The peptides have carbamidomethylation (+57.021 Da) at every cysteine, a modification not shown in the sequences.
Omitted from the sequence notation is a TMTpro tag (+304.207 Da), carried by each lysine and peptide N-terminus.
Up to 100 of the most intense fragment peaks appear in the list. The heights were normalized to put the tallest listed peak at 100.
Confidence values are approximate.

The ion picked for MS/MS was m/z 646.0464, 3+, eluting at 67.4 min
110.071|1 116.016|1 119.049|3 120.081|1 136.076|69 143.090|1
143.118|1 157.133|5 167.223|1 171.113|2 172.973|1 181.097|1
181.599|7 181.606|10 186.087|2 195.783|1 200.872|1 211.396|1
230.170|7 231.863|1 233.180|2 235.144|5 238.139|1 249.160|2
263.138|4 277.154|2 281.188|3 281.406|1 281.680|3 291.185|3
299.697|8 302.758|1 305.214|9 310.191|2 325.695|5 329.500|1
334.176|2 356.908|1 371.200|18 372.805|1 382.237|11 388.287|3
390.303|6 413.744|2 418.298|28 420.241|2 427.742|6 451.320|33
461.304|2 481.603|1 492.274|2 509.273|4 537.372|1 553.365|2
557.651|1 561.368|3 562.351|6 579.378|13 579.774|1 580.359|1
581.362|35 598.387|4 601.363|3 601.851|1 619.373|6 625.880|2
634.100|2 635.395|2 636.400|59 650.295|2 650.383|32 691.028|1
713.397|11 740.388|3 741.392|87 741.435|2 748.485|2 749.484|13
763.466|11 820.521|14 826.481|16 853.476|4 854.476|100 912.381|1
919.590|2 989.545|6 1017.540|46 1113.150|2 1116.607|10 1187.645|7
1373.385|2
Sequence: LYCIYVAIGQK, 0.99
Modifications: only the fixed ones
Elemental formula: C78[13C]14H148N16[15N]4O22S
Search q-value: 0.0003
Protein match: ATP synthase F(1) complex subunit alpha, mitochondrial (Atp5f1a, Q03265)
Protein positions: 242-252
Organism: Mus musculus
Measured neutral mass: 1935.117 Da
Order not shown by the fragments: none
What each peak is: 136.08 -> immonium Y, 143.12 -> internal-VA-28, 171.11 -> internal-VA, 186.09 -> internal-GQ, 235.14 -> internal-YV-28, 249.16 -> internal-IY-28, 263.14 -> internal-YV, 277.15 -> internal-IY, 281.68 -> y2-17^2, 305.21 -> intact tag, 310.19 -> y3-17^2, 334.18 -> internal-YVA, 390.30 -> a1, 418.30 -> b1, 451.32 -> y1, 553.37 -> a2, 561.37 -> y2-18, 562.35 -> y2-17, 579.38 -> y2, 581.36 -> b2, 619.37 -> y3-17, 636.40 -> y3, 713.40 -> a3, 741.39 -> b3, 749.48 -> y4, 820.52 -> y5, 826.48 -> a4, 854.48 -> b4, 919.59 -> y6, 989.55 -> a5, 1017.54 -> b5, 1116.61 -> b6, 1187.65 -> b7

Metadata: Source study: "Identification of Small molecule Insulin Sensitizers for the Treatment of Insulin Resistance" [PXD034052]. The biological material was derived from Mus musculus. Recorded for this sample: multiplex: pooled TMTpro-16plex channels of mixed experimental conditions. Protein cleavage by trypsin. The spectra come from Orbitrap Eclipse, and fragmentation was by HCD.